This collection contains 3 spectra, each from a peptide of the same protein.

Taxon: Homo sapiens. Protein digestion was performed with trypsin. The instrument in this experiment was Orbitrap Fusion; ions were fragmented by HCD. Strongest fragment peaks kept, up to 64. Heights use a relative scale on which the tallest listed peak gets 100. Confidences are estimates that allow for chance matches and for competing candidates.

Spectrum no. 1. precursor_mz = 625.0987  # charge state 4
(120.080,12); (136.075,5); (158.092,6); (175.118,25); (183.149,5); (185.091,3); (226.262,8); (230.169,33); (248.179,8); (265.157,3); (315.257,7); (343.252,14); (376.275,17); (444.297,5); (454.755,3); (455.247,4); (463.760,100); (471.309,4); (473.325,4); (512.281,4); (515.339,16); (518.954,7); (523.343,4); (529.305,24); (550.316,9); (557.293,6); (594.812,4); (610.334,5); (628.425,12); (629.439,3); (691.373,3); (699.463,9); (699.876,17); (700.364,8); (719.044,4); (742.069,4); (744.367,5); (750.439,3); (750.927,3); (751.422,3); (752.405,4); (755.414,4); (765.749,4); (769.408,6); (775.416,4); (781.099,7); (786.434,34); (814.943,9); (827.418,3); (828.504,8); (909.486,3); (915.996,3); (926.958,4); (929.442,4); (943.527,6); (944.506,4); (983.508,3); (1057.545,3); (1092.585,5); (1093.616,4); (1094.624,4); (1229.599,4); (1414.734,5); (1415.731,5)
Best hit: [+229.1629]-LTALAEDRPLFDGPSRPSVAR
How sure: high
Close rivals: none close
Fragment annotation: 120.080 Imm-F | 158.092 y1-NH3 | 175.118 y1 | 185.091 int. PS | 230.169 whole tag | 265.157 y5²⁺ | 315.257 a1 | 343.252 b1 | 444.297 b2 | 454.755 y9-H2O²⁺ | 455.247 y9-NH3²⁺ | 463.760 y9²⁺ | 512.281 y5-NH3 | 515.339 b3 | 518.954 y14³⁺ | 529.305 y5 | 550.316 b8²⁺ | 557.293 y15³⁺ | 594.812 y11²⁺ | 628.425 b4 | 691.373 y13-NH3²⁺ | 699.463 b5 | 699.876 y13²⁺ | 719.044 y20³⁺ | 751.422 b19³⁺ | 755.414 y7-NH3 | 769.408 y14-NH3²⁺ | 786.434 b12²⁺ | 814.943 b13²⁺ | 828.504 b6 | 909.486 y9-NH3 | 926.958 y17-NH3²⁺ | 943.527 b7 | 983.508 y18-NH3²⁺

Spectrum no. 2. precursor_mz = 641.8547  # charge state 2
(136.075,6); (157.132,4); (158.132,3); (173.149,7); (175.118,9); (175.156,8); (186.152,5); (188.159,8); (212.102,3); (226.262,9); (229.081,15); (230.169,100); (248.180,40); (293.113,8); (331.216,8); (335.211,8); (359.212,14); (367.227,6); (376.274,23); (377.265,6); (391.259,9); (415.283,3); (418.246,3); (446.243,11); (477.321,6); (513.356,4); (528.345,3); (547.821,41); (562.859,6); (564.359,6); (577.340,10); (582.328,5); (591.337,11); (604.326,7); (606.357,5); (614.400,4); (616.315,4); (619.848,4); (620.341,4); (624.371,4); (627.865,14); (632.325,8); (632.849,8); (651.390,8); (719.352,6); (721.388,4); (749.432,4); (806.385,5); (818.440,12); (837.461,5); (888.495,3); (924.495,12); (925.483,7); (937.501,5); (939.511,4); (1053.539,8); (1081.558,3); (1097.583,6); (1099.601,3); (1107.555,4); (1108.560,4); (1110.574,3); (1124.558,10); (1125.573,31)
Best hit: [+229.1629]-ESWSSTK[+229.1629]
How sure: high
Close rivals: none close
Fragment annotation: 230.169 whole tag | 331.216 a1 | 359.212 b1 | 376.274 y1 | 418.246 a2 | 446.243 b2 | 477.321 y2 | 564.359 y3 | 604.326 a3 | 632.325 b3 | 632.849 precursor-H2O²⁺ | 651.390 y4 | 719.352 b4 | 806.385 b5 | 837.461 y5 | 924.495 y6

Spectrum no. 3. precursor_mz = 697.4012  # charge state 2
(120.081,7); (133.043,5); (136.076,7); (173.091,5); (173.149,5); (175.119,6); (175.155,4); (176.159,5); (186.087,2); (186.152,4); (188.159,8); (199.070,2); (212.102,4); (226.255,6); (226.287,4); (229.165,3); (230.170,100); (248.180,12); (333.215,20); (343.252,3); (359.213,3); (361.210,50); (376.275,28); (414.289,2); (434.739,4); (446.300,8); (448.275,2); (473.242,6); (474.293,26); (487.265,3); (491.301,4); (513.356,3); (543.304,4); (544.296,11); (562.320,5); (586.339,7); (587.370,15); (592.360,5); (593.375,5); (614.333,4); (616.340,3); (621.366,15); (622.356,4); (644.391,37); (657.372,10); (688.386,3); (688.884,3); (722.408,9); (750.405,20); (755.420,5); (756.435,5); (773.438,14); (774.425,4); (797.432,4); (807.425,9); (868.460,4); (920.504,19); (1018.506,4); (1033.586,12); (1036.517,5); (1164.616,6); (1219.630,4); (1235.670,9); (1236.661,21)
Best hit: [+229.1629]-MIFEGPNK[+229.1629]
How sure: high
Close rivals: none close
Fragment annotation: 120.081 Imm-F | 212.102 int. PN | 230.170 whole tag | 333.215 a1 | 361.210 b1 | 376.275 y1 | 446.300 a2 | 474.293 b2 | 587.370 y3 | 621.366 b3 | 644.391 y4 | 688.386 precursor-H2O²⁺ | 688.884 precursor-NH3²⁺ | 722.408 a4 | 750.405 b4 | 755.420 y5-H2O | 773.438 y5 | 807.425 b5 | 920.504 y6 | 1033.586 y7

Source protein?
Pre-mRNA cleavage complex 2 protein Pcf11 (PCF11, O94913).